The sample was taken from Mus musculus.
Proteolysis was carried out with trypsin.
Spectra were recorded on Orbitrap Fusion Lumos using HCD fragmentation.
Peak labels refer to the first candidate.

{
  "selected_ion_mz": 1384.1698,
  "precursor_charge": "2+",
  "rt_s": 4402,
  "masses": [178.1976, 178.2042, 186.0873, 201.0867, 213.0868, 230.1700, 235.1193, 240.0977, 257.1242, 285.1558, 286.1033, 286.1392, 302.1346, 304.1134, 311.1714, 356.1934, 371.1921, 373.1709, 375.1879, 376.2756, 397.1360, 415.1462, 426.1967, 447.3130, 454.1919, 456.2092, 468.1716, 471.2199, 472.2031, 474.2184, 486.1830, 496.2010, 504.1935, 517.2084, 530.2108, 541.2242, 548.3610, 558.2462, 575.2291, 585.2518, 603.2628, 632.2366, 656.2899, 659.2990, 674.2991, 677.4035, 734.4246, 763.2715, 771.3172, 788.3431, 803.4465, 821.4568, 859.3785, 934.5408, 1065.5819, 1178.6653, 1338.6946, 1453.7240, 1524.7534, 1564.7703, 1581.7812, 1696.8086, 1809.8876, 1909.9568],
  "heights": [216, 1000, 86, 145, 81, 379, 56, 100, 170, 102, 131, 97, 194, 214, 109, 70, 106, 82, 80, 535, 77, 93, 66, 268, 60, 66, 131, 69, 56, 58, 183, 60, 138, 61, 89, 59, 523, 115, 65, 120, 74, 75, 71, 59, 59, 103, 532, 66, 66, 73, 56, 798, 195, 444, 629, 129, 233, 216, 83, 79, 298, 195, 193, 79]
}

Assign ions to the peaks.
- y6, 821.4568
- y8, 1065.5819
- y1, 376.2756
- y5, 734.4246
- y3, 548.3610
- y7, 934.5408
- whole tag, 230.1700
- y13, 1581.7812
- y2, 447.3130
- y10, 1338.6946
- y11, 1453.7240
- internal-TSD, 304.1134
- y14, 1696.8086
- b9, 859.3785
- b3, 302.1346
- y15, 1809.8876
- b5-H2O, 486.1830
- internal-ANA, 257.1242
- b2, 201.0867
- b5, 504.1935
- internal-TSD-H2O, 286.1033
- y9, 1178.6653
- b6-H2O, 585.2518
- y4, 677.4035
- internal-VAN, 285.1558
- internal-DVA, 286.1392
- internal-AN, 186.0873
- y12, 1524.7534
- internal-SDVA, 373.1709
- b6, 603.2628
- b8, 788.3431
- b7-H2O, 656.2899
- internal-VANA, 356.1934
- b8-NH3, 771.3172
- b7, 674.2991
- y6-H2O, 803.4465

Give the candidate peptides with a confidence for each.
AETSDVANAVLDGADC(+57.02)IMLSGETAK(+229.16)
Probability correct: 99%
Also possible: none found

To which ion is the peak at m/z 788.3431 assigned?
The ion b8 accounts for m/z 788.3431: the first 8 residues (AETSDVAN), charge 1+.

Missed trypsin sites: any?
None present.